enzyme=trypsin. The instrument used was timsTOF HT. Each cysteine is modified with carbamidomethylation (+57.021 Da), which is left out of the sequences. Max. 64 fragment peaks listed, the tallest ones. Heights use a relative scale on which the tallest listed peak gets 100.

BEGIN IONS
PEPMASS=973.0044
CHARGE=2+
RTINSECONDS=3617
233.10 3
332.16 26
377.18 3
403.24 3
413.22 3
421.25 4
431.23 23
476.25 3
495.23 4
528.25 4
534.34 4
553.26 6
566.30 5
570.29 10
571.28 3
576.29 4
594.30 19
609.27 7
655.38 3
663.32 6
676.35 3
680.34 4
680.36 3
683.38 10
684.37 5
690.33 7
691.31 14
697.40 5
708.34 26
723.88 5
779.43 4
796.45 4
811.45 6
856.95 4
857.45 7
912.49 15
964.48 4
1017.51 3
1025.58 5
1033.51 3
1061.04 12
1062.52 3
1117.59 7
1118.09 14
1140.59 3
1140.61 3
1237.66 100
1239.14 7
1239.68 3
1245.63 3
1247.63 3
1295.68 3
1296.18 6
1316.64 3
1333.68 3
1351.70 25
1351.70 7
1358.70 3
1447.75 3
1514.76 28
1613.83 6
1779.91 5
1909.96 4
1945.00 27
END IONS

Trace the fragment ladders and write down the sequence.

With a charge of 2+, the precursor at m/z 973.0044 amounts to 1943.994 Da as a neutral molecule.

Starting from water plus a proton (19.018), the y series reads from the C-terminus:
y 421.25: +402.23 = residues not identified by this step
y 534.34: +113.09 = L/I
y 697.40: +163.06 = Y
y 811.45: +114.05 = N
y 912.49: +101.04 = T
y 1025.58: +113.09 = L/I
y 1140.61: +115.03 = D
y 1237.66: +97.05 = P
y 1351.70: +114.04 = N
y 1514.76: +163.06 = Y
y 1613.83: +99.07 = V
From: last y ion; to: whole peptide (MH+); difference: 331.17 = residues not identified by this step

Stepping through the b ions from the N-terminus, beginning from a proton (1.007):
b2 233.10: +232.09 = maybe M + T; order not shown
b3 332.16: +99.06 = V
b4 431.23: +99.07 = V
b5 594.30: +163.07 = Y
b6 708.34: +114.04 = N
b 1033.51: +325.17 = residues not identified by this step
b 1779.91: +746.40 = residues not identified by this step
Last b ion to whole peptide (MH+, less water): 147.08 = F

b 1779.91 plus y 421.25 differs from the neutral mass plus two protons by 255.15 = maybe R + V; order not shown

Result: <232.09>VVYNPDLTNYL<255.15>F, incomplete where a mass is shown. I and L are not distinguished.

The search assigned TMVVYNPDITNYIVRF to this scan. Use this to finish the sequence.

- TM: calculated 232.088, observed 232.09
- VR: calculated 255.170, observed 255.15
The whole peptide comes to 1943.982 Da, against 1943.994 measured.

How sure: high, 99%
Peak assignments: 1237.66 is y10 | 1514.76 is y12 | 1945.00 is parent | 708.34 is b6 | 332.16 is b3 | 431.23 is b4 | 594.30 is b5 | 912.49 is y7 | 691.31 is b6-NH3 | 857.45 is y14(2+) isotope | 1351.70 is y11 | 690.33 is b6-H2O | 811.45 is y6 | 1613.83 is y13 | 1025.58 is y8 | 697.40 is y5 | 566.30 is a5 | 1779.91 is b15 | 534.34 is y4 | 856.95 is y14(2+) | 421.25 is y3 | 576.29 is b5-H2O | 680.34 is a6 | 964.48 is parent-NH3(2+) | 377.18 is int. VYN | 1140.61 is y9 | 476.25 is int. VVYN | 676.35 is y11(2+) | 403.24 is a4 | 413.22 is b4-H2O | 1033.51 is b9 | 233.10 is b2 | 1333.68 is y11-H2O